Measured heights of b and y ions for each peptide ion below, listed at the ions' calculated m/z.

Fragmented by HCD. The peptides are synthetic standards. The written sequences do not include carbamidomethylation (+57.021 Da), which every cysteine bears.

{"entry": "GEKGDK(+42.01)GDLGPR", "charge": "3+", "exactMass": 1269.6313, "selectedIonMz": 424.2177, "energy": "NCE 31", "masses": [136.589, 175.119, 187.071, 221.642, 272.172, 315.166, 329.193, 357.674, 372.188, 392.719, 415.188, 442.277, 487.215, 542.791, 557.304, 614.326, 657.320, 714.342, 829.369, 956.480], "heights": [2, 15, 9, 4, 22, 2, 100, 2, 5, 2, 3, 79, 16, 10, 26, 36, 8, 5, 24, 3], "ann": ["y2 2+", "y1", "b2", "y4 2+", "y2", "b3", "y3", "b7 2+", "b4", "y7 2+", "b8 2+", "y4", "b5", "y10 2+", "y5", "y6", "b6", "b7", "b8", "y9"]}

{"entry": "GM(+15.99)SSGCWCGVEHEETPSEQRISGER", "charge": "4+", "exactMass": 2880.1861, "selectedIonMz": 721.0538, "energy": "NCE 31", "masses": [175.119, 205.064, 292.096, 423.233, 552.264, 561.299, 579.797, 628.301, 630.321, 647.308, 694.842, 700.652, 759.363, 762.678, 816.022, 827.893, 835.029, 864.040, 892.414, 941.948, 970.459, 1050.474, 1143.514], "heights": [27, 79, 19, 44, 25, 6, 38, 6, 42, 40, 42, 38, 60, 40, 29, 90, 79, 67, 77, 12, 100, 69, 35], "ann": ["y1", "b2", "b3", "y7 2+", "y14 3+", "y5", "y10 2+", "y16 3+", "y11 2+", "y17 3+", "y12 2+", "y18 3+", "y13 2+", "y19 3+", "y20 3+", "y14 2+", "y21 3+", "y22 3+", "y15 2+", "y16 2+", "y17 2+", "y18 2+", "y19 2+"]}

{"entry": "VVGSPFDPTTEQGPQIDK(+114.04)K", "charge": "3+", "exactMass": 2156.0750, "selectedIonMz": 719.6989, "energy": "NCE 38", "masses": [147.113, 199.144, 256.166, 343.198, 389.251, 421.740, 504.278, 617.362, 702.346, 745.420, 842.473, 899.495, 1027.553, 1156.596, 1257.643, 1358.691, 1455.744, 1570.771], "heights": [14, 69, 25, 9, 100, 15, 58, 35, 11, 11, 48, 66, 7, 13, 12, 7, 22, 3], "ann": ["y1", "b2", "b3", "b4", "y2", "y6 2+", "y3", "y4", "b7", "y5", "y6", "y7", "y8", "y9", "y10", "y11", "y12", "y13"]}

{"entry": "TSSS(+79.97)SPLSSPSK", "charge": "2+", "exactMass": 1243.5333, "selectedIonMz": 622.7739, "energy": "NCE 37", "masses": [147.113, 189.087, 234.145, 331.198, 358.203, 418.230, 505.262, 618.346, 715.398, 802.430, 1056.461], "heights": [21, 21, 16, 74, 27, 34, 46, 20, 100, 21, 3], "ann": ["y1", "b2", "y2", "y3", "y7 2+", "y4", "y5", "y6", "y7", "y8", "y10"]}

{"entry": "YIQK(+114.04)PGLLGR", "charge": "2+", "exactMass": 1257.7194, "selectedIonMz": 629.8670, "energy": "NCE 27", "masses": [175.119, 232.140, 277.155, 345.224, 405.213, 491.793, 548.335, 612.383, 647.351, 854.521, 982.579], "heights": [6, 6, 10, 5, 11, 16, 6, 100, 17, 25, 29], "ann": ["y1", "y2", "b2", "y3", "b3", "y8 2+", "y9 2+", "y6", "b4", "y7", "y8"]}

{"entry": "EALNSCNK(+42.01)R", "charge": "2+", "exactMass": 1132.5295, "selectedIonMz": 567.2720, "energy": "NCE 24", "masses": [175.119, 201.087, 314.171, 345.224, 353.669, 410.690, 428.214, 467.232, 480.216, 502.751, 515.246, 619.298, 706.330, 820.373, 933.457, 959.425], "heights": [18, 46, 19, 14, 5, 33, 10, 71, 2, 7, 5, 45, 100, 95, 27, 2], "ann": ["y1", "b2", "b3", "y2", "y5 2+", "y6 2+", "b4", "y7 2+", "b8 2+", "y8 2+", "b5", "y4", "y5", "y6", "y7", "b8"]}

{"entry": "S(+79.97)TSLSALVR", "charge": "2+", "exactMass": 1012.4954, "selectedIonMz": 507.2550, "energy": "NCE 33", "masses": [175.119, 269.053, 274.187, 356.085, 387.271, 458.309, 545.341, 658.425, 745.457], "heights": [12, 6, 6, 2, 9, 22, 100, 29, 19], "ann": ["y1", "b2", "y2", "b3", "y3", "y4", "y5", "y6", "y7"]}

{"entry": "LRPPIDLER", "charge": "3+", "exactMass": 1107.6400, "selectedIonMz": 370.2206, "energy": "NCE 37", "masses": [175.119, 232.653, 270.192, 304.162, 367.245, 371.708, 417.246, 464.298, 532.273, 577.382, 645.357, 692.409, 742.409], "heights": [54, 6, 56, 21, 100, 1, 48, 1, 62, 2, 5, 5, 4], "ann": ["y1", "b4 2+", "b2", "y2", "b3", "y6 2+", "y3", "b4", "y4", "b5", "y5", "b6", "y6"]}

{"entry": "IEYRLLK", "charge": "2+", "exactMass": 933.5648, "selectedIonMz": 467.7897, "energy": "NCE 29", "masses": [147.113, 243.134, 260.197, 338.195, 346.726, 411.248, 562.298, 675.382, 692.445, 788.466, 821.488], "heights": [72, 26, 13, 4, 11, 12, 12, 56, 99, 46, 100], "ann": ["y1", "b2", "y2", "b5 2+", "y5 2+", "y6 2+", "b4", "b5", "y5", "b6", "y6"]}

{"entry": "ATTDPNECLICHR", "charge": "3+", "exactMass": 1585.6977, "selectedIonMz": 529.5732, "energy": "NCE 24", "masses": [173.092, 175.119, 293.150, 312.178, 389.167, 429.707, 472.209, 494.229, 551.250, 585.293, 599.776, 657.290, 698.377, 707.814, 758.338, 858.407, 987.450, 1198.546], "heights": [20, 2, 1, 2, 3, 1, 10, 11, 2, 6, 100, 28, 3, 83, 9, 3, 2, 1], "ann": ["b2", "y1", "y4 2+", "y2", "b4", "y6 2+", "y3", "y7 2+", "y8 2+", "y4", "y9 2+", "y10 2+", "y5", "y11 2+", "y12 2+", "y6", "y7", "y9"]}

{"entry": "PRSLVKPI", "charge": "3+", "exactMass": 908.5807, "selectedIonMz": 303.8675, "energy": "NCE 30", "masses": [127.584, 132.102, 171.100, 227.642, 229.155, 254.161, 341.193, 357.250, 389.750, 406.771, 454.277, 553.346, 681.441], "heights": [4, 3, 13, 3, 100, 38, 32, 15, 3, 2, 32, 17, 8], "ann": ["b2 2+", "y1", "b3 2+", "b4 2+", "y2", "b2", "b3", "y3", "b7 2+", "y7 2+", "b4", "b5", "b6"]}

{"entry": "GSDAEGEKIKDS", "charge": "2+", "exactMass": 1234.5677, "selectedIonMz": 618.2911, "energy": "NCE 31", "masses": [221.077, 260.088, 331.125, 349.172, 444.209, 460.167, 488.751, 546.264, 565.770, 590.351, 776.415, 887.411, 905.457, 1015.505], "heights": [36, 60, 34, 46, 20, 21, 40, 43, 80, 23, 100, 60, 65, 20], "ann": ["y2", "b3", "b4", "y3", "b9 2+", "b5", "y9 2+", "y10 2+", "b11 2+", "y5", "y7", "b9", "y8", "b10"]}

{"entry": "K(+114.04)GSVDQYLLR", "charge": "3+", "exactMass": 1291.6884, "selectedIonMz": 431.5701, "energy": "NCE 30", "masses": [175.119, 201.147, 282.679, 288.203, 300.167, 301.151, 387.199, 401.287, 486.267, 525.783, 564.350, 601.294, 692.409, 729.353, 807.436, 892.416], "heights": [39, 3, 3, 56, 16, 7, 32, 100, 26, 5, 83, 32, 12, 26, 8, 6], "ann": ["y1", "y3 2+", "y4 2+", "y2", "b2", "b5 2+", "b3", "y3", "b4", "y9 2+", "y4", "b5", "y5", "b6", "y6", "b7"]}

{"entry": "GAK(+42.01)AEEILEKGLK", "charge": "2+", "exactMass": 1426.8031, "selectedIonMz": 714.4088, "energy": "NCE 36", "masses": [129.066, 147.113, 260.197, 299.171, 317.218, 370.208, 371.193, 445.313, 499.251, 556.303, 574.356, 650.380, 687.440, 800.524, 929.567, 1058.609, 1129.646], "heights": [11, 27, 4, 100, 24, 13, 7, 35, 3, 2, 23, 13, 29, 20, 22, 42, 57], "ann": ["b2", "y1", "y2", "b3", "y3", "b4", "b7 2+", "y4", "b5", "b10 2+", "y5", "y11 2+", "y6", "y7", "y8", "y9", "y10"]}